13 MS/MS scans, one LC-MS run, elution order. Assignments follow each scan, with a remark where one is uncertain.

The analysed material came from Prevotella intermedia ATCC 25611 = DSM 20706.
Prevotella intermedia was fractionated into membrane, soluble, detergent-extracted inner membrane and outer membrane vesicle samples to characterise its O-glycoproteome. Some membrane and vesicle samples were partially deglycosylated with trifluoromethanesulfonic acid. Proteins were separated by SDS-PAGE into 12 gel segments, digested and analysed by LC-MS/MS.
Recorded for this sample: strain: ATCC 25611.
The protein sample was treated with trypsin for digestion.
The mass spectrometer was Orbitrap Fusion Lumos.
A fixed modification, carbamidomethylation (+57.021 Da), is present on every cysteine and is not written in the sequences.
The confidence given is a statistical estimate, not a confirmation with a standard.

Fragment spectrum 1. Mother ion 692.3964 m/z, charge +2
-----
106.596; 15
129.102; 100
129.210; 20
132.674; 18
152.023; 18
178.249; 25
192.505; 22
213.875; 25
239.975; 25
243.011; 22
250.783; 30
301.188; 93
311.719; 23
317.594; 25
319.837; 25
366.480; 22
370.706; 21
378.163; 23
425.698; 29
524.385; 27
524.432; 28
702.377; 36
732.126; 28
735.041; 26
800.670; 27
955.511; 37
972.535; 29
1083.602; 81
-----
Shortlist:
1. RNNGFIPGVKPGK	90%
PTMs: none | Formula: C62H102N20O16 | Monoisotopic mass: 1382.7783 Da | Precursor mass error: -0.0 ppm | Explained intensity: 39% | Protein's organism: Prevotella intermedia | Residues whose order the peaks leave open: R1-I6, P7-V9, P11-K13
Fragment assignments: y1-H2O 129.102; y3 301.188; b6 702.377; b9 955.511; b10 1083.602

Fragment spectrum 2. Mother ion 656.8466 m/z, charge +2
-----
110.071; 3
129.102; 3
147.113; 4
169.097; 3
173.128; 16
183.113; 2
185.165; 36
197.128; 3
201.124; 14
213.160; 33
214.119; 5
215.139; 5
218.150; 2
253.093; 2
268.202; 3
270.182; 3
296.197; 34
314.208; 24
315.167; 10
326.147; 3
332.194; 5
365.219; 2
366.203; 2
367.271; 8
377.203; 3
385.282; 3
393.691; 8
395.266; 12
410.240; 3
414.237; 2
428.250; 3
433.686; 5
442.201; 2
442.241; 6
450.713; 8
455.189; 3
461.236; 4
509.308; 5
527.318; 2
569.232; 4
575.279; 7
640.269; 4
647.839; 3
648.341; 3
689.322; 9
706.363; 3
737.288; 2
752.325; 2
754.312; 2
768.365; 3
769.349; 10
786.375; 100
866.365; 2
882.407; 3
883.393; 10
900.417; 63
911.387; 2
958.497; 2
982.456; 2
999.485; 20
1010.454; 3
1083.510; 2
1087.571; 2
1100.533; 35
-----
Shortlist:
1. VLTVNPNNENAK	99%
PTMs: none | Formula: C55H93N17O20 | Monoisotopic mass: 1311.6783 Da | Precursor mass error: +0.3 ppm | Explained intensity: 85% | Residues whose order the peaks leave open: V1-L2
Fragment assignments: y1-H2O 129.102; y1 147.113; a2 185.165; int(LT-H2O) 197.128; y2-NH3 201.124; b2 213.160; int(VN) 214.119; int(LT) 215.139; y2 218.150; b3-H2O 296.197; b3 314.208; y3-NH3 315.167; int(NPN) 326.147; y3 332.194; y7++ 393.691; b4-H2O 395.266; int(LTVN) 428.250; y8-NH3++ 442.201; y8++ 450.713; int(PNNE) 455.189; y4 461.236; b5-H2O 509.308; b5 527.318; int(PNNEN) 569.232; y5 575.279; int(PNNENA) 640.269; parent-H2O++ 647.839; parent-H2O++ 13C 648.341; y6 689.322; y7-H2O 768.365; y7-NH3 769.349; y7 786.375; y8-H2O 882.407; y8-NH3 883.393; y8 900.417; y9-NH3 982.456; y9 999.485; y10-NH3 1083.510; y10 1100.533

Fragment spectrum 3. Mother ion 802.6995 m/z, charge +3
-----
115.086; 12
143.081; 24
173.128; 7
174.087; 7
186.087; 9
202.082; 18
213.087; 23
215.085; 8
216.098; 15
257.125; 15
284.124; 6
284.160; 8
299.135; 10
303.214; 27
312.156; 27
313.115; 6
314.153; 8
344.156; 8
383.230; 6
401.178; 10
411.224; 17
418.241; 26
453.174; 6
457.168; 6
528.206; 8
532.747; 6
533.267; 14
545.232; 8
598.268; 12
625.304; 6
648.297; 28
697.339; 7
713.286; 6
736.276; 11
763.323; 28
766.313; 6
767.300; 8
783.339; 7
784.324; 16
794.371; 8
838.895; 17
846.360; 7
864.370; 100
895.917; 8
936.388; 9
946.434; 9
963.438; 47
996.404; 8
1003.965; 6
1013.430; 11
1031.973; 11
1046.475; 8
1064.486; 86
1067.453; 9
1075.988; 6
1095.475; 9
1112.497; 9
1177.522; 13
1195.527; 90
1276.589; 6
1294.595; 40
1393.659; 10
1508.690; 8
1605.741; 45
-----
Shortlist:
1. AANSGNTNAPDVVMTVTDDDDRK	99%
PTMs: none | Formula: C95H156N30O41S | Monoisotopic mass: 2405.0765 Da | Precursor mass error: +0.1 ppm | Explained intensity: 87% | Residues whose order the peaks leave open: R22-K23
Fragment assignments: a2 115.086; b2 143.081; int(NS-CO) 174.087; int(AN) 186.087; int(NS) 202.082; int(PD) 213.087; int(NT) 216.098; b3 257.125; int(APD) 284.124; y2 303.214; int(PDV) 312.156; b4 344.156; b5 401.178; int(PDVV) 411.224; y3 418.241; y9++ 532.747; y4 533.267; y10++ 598.268; y5 648.297; y12++ 697.339; b8-NH3 713.286; y6 763.323; b9-H2O 783.339; b9-NH3 784.324; y14-H2O++ 794.371; y15++ 838.895; y7-H2O 846.360; y7 864.370; y16++ 895.917; y17++ 946.434; y8 963.438; b11-NH3 996.404; b11 1013.430; y19++ 1031.973; y9-H2O 1046.475; y9 1064.486; b12-NH3 1095.475; b12 1112.497; y10-H2O 1177.522; y10 1195.527; y11-H2O 1276.589; y11 1294.595; y12 1393.659; y13 1508.690; y14 1605.741

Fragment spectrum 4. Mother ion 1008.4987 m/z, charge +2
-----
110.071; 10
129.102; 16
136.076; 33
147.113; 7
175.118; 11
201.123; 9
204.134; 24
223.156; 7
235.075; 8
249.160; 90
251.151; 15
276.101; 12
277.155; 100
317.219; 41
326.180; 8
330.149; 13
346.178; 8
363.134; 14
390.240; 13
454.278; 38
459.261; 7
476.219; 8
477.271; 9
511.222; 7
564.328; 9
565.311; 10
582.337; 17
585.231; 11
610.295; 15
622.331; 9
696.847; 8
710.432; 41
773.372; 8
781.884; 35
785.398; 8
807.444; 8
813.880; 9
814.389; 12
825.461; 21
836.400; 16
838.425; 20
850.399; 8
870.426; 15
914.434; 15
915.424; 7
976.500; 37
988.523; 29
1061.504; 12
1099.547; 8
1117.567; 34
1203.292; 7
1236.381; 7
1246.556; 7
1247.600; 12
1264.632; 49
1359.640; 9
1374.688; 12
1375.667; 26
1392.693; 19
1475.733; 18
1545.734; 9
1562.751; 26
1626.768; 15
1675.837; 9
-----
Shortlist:
1. LYLSM[Oxidation]QFEYDKQHLGK	99%
PTMs: oxidation on M5 | Formula: C92H138N22O27S | Monoisotopic mass: 2014.9822 Da | Precursor mass error: +0.3 ppm | Explained intensity: 81% | Residues whose order the peaks leave open: L1-Y2
Fragment assignments: Imm-H 110.071; y1-H2O 129.102; Imm-Y 136.076; y1 147.113; int(LS) 201.123; y2 204.134; int(HL-CO) 223.156; int(SM[Oxidation]) 235.075; a2 249.160; int(HL) 251.151; int(M[Oxidation]Q) 276.101; b2 277.155; y3 317.219; int(SM[Oxidation]Q) 363.134; b3 390.240; y4 454.278; b4-H2O 459.261; int(LSM[Oxidation]Q) 476.219; b4 477.271; int(YLSM[Oxidation]) 511.222; y5-NH3 565.311; y5 582.337; y11++ 696.847; y6 710.432; y13-CH4SO++ 781.884; y7-H2O 807.444; y13++ 813.880; y13++ 13C 814.389; y7 825.461; y14-CH4SO++ 838.425; b13++ 850.399; y14++ 870.426; parent-CH4SO++ 976.500; y8 988.523; y9-H2O 1099.547; y9 1117.567; y10-NH3 1247.600; y10 1264.632; y11-H2O 1374.688; y11-NH3 1375.667; y11 1392.693; y12-CH4SO 1475.733; y13 1626.768; y14-CH4SO 1675.837

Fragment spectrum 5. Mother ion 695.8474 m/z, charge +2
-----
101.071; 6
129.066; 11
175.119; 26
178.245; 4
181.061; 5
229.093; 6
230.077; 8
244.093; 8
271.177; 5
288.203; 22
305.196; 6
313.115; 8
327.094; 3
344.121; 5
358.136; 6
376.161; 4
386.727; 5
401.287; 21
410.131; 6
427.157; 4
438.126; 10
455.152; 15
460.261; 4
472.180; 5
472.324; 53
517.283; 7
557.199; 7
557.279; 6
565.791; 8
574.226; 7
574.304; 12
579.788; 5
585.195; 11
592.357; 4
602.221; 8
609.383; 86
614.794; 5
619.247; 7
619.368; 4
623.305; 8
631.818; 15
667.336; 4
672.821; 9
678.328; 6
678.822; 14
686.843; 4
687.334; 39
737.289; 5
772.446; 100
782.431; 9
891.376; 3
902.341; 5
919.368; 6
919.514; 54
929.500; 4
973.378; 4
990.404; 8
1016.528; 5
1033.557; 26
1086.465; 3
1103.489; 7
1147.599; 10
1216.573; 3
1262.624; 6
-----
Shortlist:
1. GADNNFYHAIIR	99%
PTMs: none | Formula: C62H91N19O18 | Monoisotopic mass: 1389.6789 Da | Precursor mass error: +0.9 ppm | Explained intensity: 83% | Residues whose order the peaks leave open: none
Fragment assignments: a2 101.071; b2 129.066; y1 175.119; int(NN) 229.093; int(DN) 230.077; b3 244.093; y2-NH3 271.177; y2 288.203; int(DNN) 344.121; b4 358.136; int(NNF) 376.161; y6++ 386.727; y3 401.287; b5-NH3 455.152; y7++ 460.261; b5 472.180; y4 472.324; y8++ 517.283; y9-NH3++ 565.791; y9++ 574.304; y5-NH3 592.357; b6-NH3 602.221; y5 609.383; b6 619.247; y10-NH3++ 623.305; y10++ 631.818; y11++ 667.336; parent-H2O++ 686.843; parent-NH3++ 687.334; y6 772.446; a8 891.376; b8-NH3 902.341; b8 919.368; y7 919.514; b9-NH3 973.378; b9 990.404; y8-NH3 1016.528; y8 1033.557; b10-NH3 1086.465; b10 1103.489; y9 1147.599; b11 1216.573; y10 1262.624

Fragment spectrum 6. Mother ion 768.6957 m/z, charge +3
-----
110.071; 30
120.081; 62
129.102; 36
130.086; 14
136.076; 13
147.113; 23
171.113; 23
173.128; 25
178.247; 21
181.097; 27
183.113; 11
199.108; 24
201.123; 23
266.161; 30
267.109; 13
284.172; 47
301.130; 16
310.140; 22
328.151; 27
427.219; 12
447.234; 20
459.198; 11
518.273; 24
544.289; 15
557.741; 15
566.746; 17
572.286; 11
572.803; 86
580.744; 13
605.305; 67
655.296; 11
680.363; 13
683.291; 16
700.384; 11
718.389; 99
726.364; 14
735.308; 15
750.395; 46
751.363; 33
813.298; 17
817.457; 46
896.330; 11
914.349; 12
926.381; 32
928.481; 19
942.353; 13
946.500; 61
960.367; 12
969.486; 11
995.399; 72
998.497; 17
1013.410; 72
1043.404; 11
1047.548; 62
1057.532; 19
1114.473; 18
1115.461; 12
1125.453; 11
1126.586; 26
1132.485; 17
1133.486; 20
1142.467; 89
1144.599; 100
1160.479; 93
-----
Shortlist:
1. VTACNHGGESFPTEVLSAYHK	99%
PTMs: only the fixed ones | Formula: C100H150N28O33S | Monoisotopic mass: 2303.0641 Da | Precursor mass error: +0.5 ppm | Explained intensity: 81% | Residues whose order the peaks leave open: V1-T2, A3-H6, G7-E9
Fragment assignments: Imm-H 110.071; Imm-F 120.081; y1-H2O 129.102; y1-NH3 130.086; Imm-Y 136.076; y1 147.113; int(PT-CO) 171.113; a2 173.128; int(PT-H2O) 181.097; b2-H2O 183.113; int(PT) 199.108; b2 201.123; y2-H2O 266.161; y2 284.172; int(YH) 301.130; int(PTE-H2O) 310.140; int(PTE) 328.151; int(PTEV) 427.219; y3 447.234; int(SAYH) 459.198; y4 518.273; y10++ 572.803; b11++ 580.744; y5 605.305; a6 655.296; b6 683.291; y6-H2O 700.384; y6 718.389; b14-H2O++ 735.308; y7 817.457; b9 926.381; y8-H2O 928.481; y8 946.500; b10-H2O 995.399; b10 1013.410; y9 1047.548; y10-H2O 1126.586; a11 1132.485; a11 13C 1133.486; b11-H2O 1142.467; y10 1144.599; b11 1160.479

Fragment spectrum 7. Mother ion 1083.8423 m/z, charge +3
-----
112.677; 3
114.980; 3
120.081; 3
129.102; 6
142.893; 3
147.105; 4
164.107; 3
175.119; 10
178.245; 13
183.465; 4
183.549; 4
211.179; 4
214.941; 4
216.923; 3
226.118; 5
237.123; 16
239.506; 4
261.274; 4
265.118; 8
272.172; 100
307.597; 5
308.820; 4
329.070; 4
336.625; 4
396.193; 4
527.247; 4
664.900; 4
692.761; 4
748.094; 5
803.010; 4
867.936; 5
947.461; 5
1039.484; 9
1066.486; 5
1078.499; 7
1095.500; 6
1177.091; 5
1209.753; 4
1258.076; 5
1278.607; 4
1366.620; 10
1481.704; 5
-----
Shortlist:
1. TYTPQSFRDEVM[Oxidation]GNKLNGTFIMAMNDPR	55%
Fragment assignments: Imm-F 120.081; y1 175.119; int(PQ) 226.118; a2 237.123; b2 265.118; y2 272.172; b19++ 1078.499; y12 1366.620

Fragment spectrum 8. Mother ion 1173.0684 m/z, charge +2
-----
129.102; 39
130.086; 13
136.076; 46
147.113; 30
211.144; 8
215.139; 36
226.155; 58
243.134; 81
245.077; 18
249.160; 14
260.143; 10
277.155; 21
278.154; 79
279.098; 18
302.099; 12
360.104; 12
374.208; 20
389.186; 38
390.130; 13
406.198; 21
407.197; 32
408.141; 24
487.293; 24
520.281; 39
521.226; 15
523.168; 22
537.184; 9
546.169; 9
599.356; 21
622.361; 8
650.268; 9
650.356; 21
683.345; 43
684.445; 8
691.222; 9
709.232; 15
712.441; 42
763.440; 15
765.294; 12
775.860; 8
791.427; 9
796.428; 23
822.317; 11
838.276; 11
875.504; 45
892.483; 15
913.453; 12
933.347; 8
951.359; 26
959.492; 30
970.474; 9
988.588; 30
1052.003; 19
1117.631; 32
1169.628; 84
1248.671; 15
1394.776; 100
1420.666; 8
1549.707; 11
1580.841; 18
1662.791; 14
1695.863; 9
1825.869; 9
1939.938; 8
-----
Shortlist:
1. IEYDEDGEPKPIYLYLEMK	99%
PTMs: none | Formula: C108H161N21O35S | Monoisotopic mass: 2344.1185 Da | Precursor mass error: +1.6 ppm | Explained intensity: 85% | Residues whose order the peaks leave open: I1-E2, P9-K10, P11-I12
Fragment assignments: y1-H2O 129.102; y1-NH3 130.086; Imm-Y 136.076; y1 147.113; int(PI) 211.144; a2 215.139; int(PK) 226.155; b2 243.134; int(DE) 245.077; int(IY-CO) 249.160; y2-H2O 260.143; int(IY) 277.155; y2 278.154; int(YD) 279.098; int(EDG) 302.099; int(DED) 360.104; int(PIY) 374.208; y3-H2O 389.186; int(EYD-H2O) 390.130; b3 406.198; y3 407.197; int(EYD) 408.141; int(PIYL) 487.293; y4 520.281; b4 521.226; int(YDED) 523.168; int(EYDE) 537.184; int(PKPIY) 599.356; b5 650.268; int(PIYLY) 650.356; y5 683.345; int(PKPIYL) 712.441; int(PIYLYL) 763.440; b6 765.294; y6 796.428; b7 822.317; b8-H2O 933.347; b8 951.359; y7 959.492; y16++ 970.474; y17++ 1052.003; y9 1169.628; y11 1394.776; b13 1549.707; y13 1580.841; b14 1662.791; y14 1695.863; b15 1825.869; y16 1939.938

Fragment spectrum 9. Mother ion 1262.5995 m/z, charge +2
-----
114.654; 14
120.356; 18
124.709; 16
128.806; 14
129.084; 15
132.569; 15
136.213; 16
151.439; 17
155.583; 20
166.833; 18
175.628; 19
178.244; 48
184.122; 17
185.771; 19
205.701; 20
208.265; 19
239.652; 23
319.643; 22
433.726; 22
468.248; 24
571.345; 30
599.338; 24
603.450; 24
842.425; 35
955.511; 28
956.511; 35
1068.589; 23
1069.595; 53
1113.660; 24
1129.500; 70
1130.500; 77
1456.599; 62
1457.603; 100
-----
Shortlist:
1. KEDLLNEIIPDDPNQAYDMYK	90%
PTMs: none | Formula: C111H170N26O39S | Monoisotopic mass: 2523.1839 Da | Precursor mass error: +0.2 ppm | Explained intensity: 48% | Residues whose order the peaks leave open: K1-L5, N6-E7, P10-D12, P13-K21
Fragment assignments: b4-H2O 468.248; a5 571.345; b5 599.338; b7 842.425; b8 955.511; b9 1068.589; y9 1129.500; y9 13C 1130.500; y12 1456.599; y12 13C 1457.603

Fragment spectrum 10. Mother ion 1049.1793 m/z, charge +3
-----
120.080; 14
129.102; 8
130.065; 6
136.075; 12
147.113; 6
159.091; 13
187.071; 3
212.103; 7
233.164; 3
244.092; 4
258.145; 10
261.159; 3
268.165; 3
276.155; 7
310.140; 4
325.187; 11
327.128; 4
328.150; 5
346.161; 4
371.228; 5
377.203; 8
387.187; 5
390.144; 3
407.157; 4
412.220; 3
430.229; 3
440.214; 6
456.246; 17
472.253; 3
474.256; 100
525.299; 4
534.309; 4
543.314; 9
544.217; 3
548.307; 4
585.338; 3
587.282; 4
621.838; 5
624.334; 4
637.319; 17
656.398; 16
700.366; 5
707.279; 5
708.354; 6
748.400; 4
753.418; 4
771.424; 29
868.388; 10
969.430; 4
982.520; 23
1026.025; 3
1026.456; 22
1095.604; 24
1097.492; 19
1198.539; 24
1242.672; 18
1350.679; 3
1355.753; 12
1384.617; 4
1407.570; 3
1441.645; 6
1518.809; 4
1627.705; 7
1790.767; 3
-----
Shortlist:
1. KELTAIDPNIFIYGEGWTAGTCAYPTEK	99%
PTMs: only the fixed ones | Formula: C143H213N33O45S | Monoisotopic mass: 3144.5114 Da | Precursor mass error: +1.5 ppm | Explained intensity: 90% | Residues whose order the peaks leave open: K1-E2, T4-A5, P8-N9, G14-E15
Fragment assignments: Imm-F 120.080; y1-H2O 129.102; Imm-Y 136.075; y1 147.113; Imm-W 159.091; int(GE) 187.071; int(PN) 212.103; int(IF-CO) 233.164; int(GEG) 244.092; b2 258.145; int(IF) 261.159; y2 276.155; int(PTE-H2O) 310.140; int(PNI) 325.187; int(DPN) 327.128; int(PTE) 328.150; b3 371.228; y3 377.203; int(AGTC) 390.144; int(YGEG) 407.157; int(IDPN) 440.214; y4-H2O 456.246; int(PNIF) 472.253; y4 474.256; b5-H2O 525.299; b5 543.314; b10++ 548.307; int(PNIFI) 585.338; b11++ 621.838; y5 637.319; b6 656.398; y6 708.354; int(PNIFIY) 748.400; b7-H2O 753.418; b7 771.424; y7 868.388; y8 969.430; b9 982.520; y9 1026.456; b10 1095.604; y10 1097.492; y11 1198.539; b11 1242.672; b12 1355.753; y12 1384.617; y13 1441.645; b13 1518.809; y15 1627.705; y16 1790.767

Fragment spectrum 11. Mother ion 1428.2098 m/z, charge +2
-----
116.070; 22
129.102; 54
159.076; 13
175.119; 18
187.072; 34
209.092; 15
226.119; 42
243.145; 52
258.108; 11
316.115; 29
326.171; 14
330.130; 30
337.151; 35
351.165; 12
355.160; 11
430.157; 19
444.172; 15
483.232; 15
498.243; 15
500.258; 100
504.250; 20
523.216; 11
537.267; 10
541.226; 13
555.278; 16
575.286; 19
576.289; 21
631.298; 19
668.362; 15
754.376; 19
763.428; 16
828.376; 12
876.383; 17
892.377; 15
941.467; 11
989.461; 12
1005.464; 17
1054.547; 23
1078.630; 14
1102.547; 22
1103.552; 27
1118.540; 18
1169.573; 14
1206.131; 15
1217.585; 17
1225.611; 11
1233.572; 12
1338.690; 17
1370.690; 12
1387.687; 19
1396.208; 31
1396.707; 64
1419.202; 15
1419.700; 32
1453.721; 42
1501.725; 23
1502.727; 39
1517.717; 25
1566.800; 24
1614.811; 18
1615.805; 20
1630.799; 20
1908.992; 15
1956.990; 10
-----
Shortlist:
1. DAENKPVEGTAILGQVDILNM[Oxidation]MPNNR	90%
2. DAENKPVEGTAILGQVDILNMM[Oxidation]PNNR	5%
Too few site-determining ions to place the modification firmly.
PTMs: oxidation on M21 | Formula: C119H199N35O42S2 | Monoisotopic mass: 2854.3953 Da | Precursor mass error: +3.4 ppm | Explained intensity: 52% | Residues whose order the peaks leave open: K5-V7, E8-I12, G14-V16, N20-M21, P23-N25
Fragment assignments under the best match: a2 159.076; y1 175.119; b2 187.072; b3 316.115; int(PVE) 326.171; b4 430.157; y4-NH3 483.232; y4 500.258; b5-NH3 541.226; int(PVEGTA) 555.278; y5 631.298; b7 754.376; y7-CH4SO 828.376; y7 892.377; y8-CH4SO 941.467; y8 1005.464; y9-CH4SO 1054.547; y9 1118.540; b22-H2O++ 1169.573; b12 1225.611; y10 1233.572; b13 1338.690; y25++ 1370.690; parent-CH4SO++ 1396.208; y12-CH4SO 1396.707; parent-H2O++ 1419.202; parent-NH3++ 1419.700; y13-CH4SO 1453.721; y13 1517.717; y14-CH4SO 1566.800; y14 1630.799; y18-CH4SO 1908.992

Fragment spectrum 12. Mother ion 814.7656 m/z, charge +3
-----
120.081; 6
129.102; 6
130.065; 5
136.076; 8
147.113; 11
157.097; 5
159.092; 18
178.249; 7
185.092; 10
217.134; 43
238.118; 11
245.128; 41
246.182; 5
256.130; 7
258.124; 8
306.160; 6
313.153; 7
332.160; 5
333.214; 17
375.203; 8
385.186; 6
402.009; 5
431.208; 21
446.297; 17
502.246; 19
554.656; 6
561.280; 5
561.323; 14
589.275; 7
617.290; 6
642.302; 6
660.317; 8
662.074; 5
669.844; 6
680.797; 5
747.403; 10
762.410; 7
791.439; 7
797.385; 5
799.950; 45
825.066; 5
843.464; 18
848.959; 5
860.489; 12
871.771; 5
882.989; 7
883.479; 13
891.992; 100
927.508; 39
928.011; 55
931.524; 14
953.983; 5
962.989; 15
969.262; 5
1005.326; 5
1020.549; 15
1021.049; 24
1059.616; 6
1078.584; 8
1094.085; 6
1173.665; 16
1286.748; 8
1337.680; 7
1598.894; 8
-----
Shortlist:
1. ASPFWAPSPSQLNKALWDLSVK	99%
PTMs: none | Formula: C115H172N28O31 | Monoisotopic mass: 2441.2743 Da | Precursor mass error: +0.3 ppm | Explained intensity: 84% | Residues whose order the peaks leave open: A1-P3, P9-Q11
Fragment assignments: Imm-F 120.081; y1-H2O 129.102; y1 147.113; int(SP-CO) 157.097; Imm-W 159.092; int(SP) 185.092; int(PF-CO) 217.134; b3-H2O 238.118; int(PF) 245.128; y2 246.182; b3 256.130; int(WA) 258.124; int(PSQ) 313.153; int(SPF) 332.160; y3 333.214; b4-H2O 385.186; int(PFW) 431.208; y4 446.297; int(PFWA) 502.246; a5 561.280; y5 561.323; b5 589.275; b6-H2O 642.302; b6 660.317; y6 747.403; y14-NH3++ 791.439; y14++ 799.950; y15++ 843.464; y7 860.489; y16-H2O++ 882.989; y16-NH3++ 883.479; y16++ 891.992; y17++ 927.508; y17++ 13C 928.011; y8 931.524; y18++ 1020.549; y18++ 13C 1021.049; y9 1059.616; y19++ 1094.085; y10 1173.665; y11 1286.748; y14 1598.894

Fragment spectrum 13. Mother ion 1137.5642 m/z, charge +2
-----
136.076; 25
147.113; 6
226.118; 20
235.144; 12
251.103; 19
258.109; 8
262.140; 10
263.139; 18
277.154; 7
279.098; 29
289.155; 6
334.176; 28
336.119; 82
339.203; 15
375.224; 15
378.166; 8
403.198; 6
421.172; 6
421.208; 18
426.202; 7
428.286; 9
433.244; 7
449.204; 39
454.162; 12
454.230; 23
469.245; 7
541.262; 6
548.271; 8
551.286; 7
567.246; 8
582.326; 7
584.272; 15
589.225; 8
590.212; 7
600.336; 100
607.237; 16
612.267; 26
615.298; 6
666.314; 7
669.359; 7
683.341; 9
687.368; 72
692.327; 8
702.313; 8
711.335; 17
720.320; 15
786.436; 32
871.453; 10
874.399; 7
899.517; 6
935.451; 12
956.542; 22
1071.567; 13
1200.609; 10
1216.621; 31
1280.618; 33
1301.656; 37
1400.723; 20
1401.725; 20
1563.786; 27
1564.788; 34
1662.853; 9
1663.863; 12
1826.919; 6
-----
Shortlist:
1. DYGLYVYVTEDGLVSPQIDK	50%
2. DYGLYVYVTEDGIVSPQIDK	50%
Leucine and isoleucine cannot be told apart here.
Fragment assignments under the best match: Imm-Y 136.076; y1 147.113; int(PQ) 226.118; int(YV-CO) 235.144; a2 251.103; y2 262.140; int(YV) 263.139; int(LY) 277.154; b2 279.098; int(YGL) 334.176; b3 336.119; int(PQI) 339.203; y3 375.224; a4 421.208; int(YVY) 426.202; int(GLYV) 433.244; b4 449.204; int(PQID) 454.230; y5-H2O 582.326; a5 584.272; y5 600.336; b5 612.267; y6-H2O 669.359; a6 683.341; y6 687.368; b6 711.335; y7 786.436; b7 874.399; y8 899.517; y9 956.542; y10 1071.567; y11 1200.609; y12 1301.656; y13 1400.723; y13 13C 1401.725; y14 1563.786; y14 13C 1564.788; y15 1662.853; y15 13C 1663.863